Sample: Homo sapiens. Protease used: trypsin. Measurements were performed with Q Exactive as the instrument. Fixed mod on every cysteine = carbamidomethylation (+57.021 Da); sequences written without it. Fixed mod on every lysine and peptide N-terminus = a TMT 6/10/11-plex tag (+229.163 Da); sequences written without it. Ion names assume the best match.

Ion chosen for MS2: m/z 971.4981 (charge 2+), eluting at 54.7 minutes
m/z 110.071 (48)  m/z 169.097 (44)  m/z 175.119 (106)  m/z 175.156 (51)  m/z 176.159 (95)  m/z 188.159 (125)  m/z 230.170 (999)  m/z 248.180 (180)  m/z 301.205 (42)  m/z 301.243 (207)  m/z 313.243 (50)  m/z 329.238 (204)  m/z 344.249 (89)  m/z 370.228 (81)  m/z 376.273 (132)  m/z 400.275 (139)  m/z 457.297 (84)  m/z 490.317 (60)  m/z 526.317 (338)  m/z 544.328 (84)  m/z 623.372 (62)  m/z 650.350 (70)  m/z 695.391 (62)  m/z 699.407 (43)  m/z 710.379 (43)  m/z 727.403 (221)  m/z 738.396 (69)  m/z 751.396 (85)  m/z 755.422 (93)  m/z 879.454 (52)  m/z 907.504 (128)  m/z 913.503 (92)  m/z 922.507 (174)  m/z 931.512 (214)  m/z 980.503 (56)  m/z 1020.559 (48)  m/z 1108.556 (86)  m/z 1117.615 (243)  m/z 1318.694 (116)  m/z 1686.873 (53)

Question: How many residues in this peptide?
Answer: Its length is 14 residues.

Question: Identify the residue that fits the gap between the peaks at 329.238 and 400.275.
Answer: Difference 71.037, in line with alanine (A) (residue mass 71.037).

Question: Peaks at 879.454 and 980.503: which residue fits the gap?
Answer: A residue mass of 101.048, that of threonine (T), matches the observed gap of 101.049.

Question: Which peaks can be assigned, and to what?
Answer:
y_1 +K: 376.27
y_2 +N: 490.32
y_3 +C: 650.35
y_4 +T: 751.40
y_5 +Q: 879.45
y_6 +T: 980.50
y_8 +GA: 1108.56
y_10 +PL: 1318.69
b_1 +V: 329.24
b_2 +A: 400.28
b_3 +G: 457.30
b_4-H3PO4: 526.32
b_5-H3PO4: 623.37
a_1: 301.24
precursor-H3PO4(2+): 922.51
intact tag: 230.17

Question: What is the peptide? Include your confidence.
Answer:
1. VAGS[Phospho]PLGATQTCNK, 99%

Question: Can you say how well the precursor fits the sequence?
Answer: With a calculated m/z of 971.4971, the error comes to +1.0 ppm.

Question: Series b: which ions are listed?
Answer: b1, b2 and b3.

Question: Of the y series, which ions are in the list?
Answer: y1, y2, y3, y4, y5, y6, y8 and y10.

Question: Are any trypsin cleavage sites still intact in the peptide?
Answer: It has none.